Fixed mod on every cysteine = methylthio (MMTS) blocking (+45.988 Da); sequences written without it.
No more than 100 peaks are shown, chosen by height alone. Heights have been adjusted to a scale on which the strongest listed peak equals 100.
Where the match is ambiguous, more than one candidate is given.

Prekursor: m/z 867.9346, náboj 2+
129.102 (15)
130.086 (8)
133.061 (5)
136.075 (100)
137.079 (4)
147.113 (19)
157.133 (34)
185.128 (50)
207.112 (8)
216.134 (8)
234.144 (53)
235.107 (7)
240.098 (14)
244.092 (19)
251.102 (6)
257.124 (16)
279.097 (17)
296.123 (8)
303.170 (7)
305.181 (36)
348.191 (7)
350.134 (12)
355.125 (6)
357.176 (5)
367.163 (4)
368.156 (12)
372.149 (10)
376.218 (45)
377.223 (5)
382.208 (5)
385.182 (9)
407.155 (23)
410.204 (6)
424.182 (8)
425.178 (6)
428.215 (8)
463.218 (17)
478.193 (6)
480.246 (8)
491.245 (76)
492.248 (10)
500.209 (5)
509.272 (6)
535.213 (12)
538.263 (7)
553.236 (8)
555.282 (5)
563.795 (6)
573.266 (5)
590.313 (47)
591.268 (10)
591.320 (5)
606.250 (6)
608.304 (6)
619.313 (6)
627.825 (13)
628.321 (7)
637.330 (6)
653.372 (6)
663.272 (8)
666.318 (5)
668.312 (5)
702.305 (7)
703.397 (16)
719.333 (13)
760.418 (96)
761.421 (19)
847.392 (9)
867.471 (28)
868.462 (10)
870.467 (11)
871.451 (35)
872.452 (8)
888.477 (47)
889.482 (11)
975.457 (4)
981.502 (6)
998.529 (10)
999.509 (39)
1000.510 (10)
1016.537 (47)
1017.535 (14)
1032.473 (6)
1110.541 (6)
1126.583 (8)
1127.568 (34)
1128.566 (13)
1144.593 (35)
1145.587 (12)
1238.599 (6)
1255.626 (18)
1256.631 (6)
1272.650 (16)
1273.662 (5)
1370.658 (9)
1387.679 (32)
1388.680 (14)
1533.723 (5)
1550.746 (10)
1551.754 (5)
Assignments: 136.075 -> Imm-Y | 760.418 -> y8 | 491.245 -> y5 | 234.144 -> y2 | 185.128 -> b2 | 590.313 -> y6 | 1016.537 -> y10 | 888.477 -> y9 | 376.218 -> y4 | 999.509 -> y10-NH3 | 305.181 -> y3 | 1144.593 -> y11 | 871.451 -> y9-NH3 | 157.133 -> a2 | 1387.679 -> y13 | 407.155 -> internal YDQ | 761.421 -> y8 M+1 | 244.092 -> internal DQ | 147.113 -> y1 | 1255.626 -> y12-NH3 | 463.218 -> b4 | 279.097 -> internal YD | 257.124 -> internal QQ | 1272.650 -> y12 | 703.397 -> y7 | 129.102 -> y1-H2O | 1017.535 -> y10 M+1 | 1388.680 -> y13 M+1 | 719.333 -> b6 | 627.825 -> y12-H2O++ | 535.213 -> internal YDQQ | 1145.587 -> y11 M+1 | 350.134 -> internal AYD | 889.482 -> y9 M+1 | 870.467 -> y9-H2O | 1000.510 -> y10-NH3 M+1 | 1550.746 -> y14 | 492.248 -> y5 M+1 | 998.529 -> y10-H2O | 372.149 -> internal DQQ | 847.392 -> b7 | 1370.658 -> y13-NH3 | 385.182 -> internal QQQ | 130.086 -> y1-NH3 | 207.112 -> internal AY-CO | 216.134 -> y2-H2O | 872.452 -> y9-NH3 M+1 | 1126.583 -> y11-H2O | 348.191 -> b3 | 628.321 -> y12-H2O++ M+1 | 235.107 -> internal AY | 702.305 -> b6-NH3 | 478.193 -> internal AYDQ | 1032.473 -> b9 | 251.102 -> internal YD-CO | 563.795 -> y11-H2O++ | 1256.631 -> y12-NH3 M+1 | 1273.662 -> y12 M+1 | 377.223 -> y4 M+1 | 1551.754 -> y14 M+1 | 500.209 -> internal DQQQ | 357.176 -> internal VDAA | 573.266 -> b5-H2O | 591.320 -> y6 M+1 | 1533.723 -> y14-NH3 | 137.079 -> Imm-Y M+1 | 975.457 -> b8
Rank 1: LAYDQQQQGLVDAASK 99%
Theoretical neutral mass: 1733.8584 Da; Share of listed intensity explained: 82%; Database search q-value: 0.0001

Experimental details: Sample from Marchantia polymorpha. The digest was prepared with trypsin. Instrument: Orbitrap Exploris 480; fragmentation: HCD.